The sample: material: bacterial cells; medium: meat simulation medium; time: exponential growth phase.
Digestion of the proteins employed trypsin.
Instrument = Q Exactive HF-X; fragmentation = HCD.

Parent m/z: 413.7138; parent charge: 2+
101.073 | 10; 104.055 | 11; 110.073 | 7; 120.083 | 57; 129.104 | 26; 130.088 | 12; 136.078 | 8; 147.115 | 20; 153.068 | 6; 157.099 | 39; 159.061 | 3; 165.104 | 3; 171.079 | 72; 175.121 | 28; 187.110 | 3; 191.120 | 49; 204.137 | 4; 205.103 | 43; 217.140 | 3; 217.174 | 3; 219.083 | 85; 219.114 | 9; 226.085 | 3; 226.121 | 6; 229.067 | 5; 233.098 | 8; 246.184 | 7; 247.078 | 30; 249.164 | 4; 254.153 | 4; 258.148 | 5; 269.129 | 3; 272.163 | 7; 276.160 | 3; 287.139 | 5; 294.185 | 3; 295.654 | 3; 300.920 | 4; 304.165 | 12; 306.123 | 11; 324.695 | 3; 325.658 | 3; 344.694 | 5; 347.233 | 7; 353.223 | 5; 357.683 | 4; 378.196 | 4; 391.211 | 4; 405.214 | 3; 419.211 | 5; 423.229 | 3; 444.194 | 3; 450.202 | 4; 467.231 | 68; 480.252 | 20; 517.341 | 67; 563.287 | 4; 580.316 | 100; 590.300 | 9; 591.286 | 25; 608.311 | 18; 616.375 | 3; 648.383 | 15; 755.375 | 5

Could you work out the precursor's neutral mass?
Neutral mass: 825.413 Da; formula: (m/z − 1.00728) × 2.

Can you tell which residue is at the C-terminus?
Lysine, K.

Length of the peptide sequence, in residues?
Number of residues: 7.

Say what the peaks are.
ion	m/z
y1	147.12
y2	276.16
y3	423.23
y4	480.25
y5	608.31
y6	755.38
y6^2+	378.20
b2	219.11
y1-18	129.10
y1-17	130.09
y2-18	258.15
y3-18	405.21
y5-18	590.30
y5-17	591.29
y5-18^2+	295.65
a2	191.12
Q immonium	101.07
F immonium	120.08

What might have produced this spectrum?
AFQGFEK
ID confidence: very high

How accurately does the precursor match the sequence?
The deviation from the calculated m/z of 413.7083 is +13.2 ppm.

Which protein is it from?
MerR family transcriptional regulator (KIJ12_04715, A0A9Q3XTA1, Leuconostoc gasicomitatum), residues 107 to 113; number of other genes with the same peptide: 1.

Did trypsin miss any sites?
Count: 0.

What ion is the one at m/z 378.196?
The ion y6^2+ accounts for m/z 378.196: the last 6 residues (FQGFEK), charge 2+.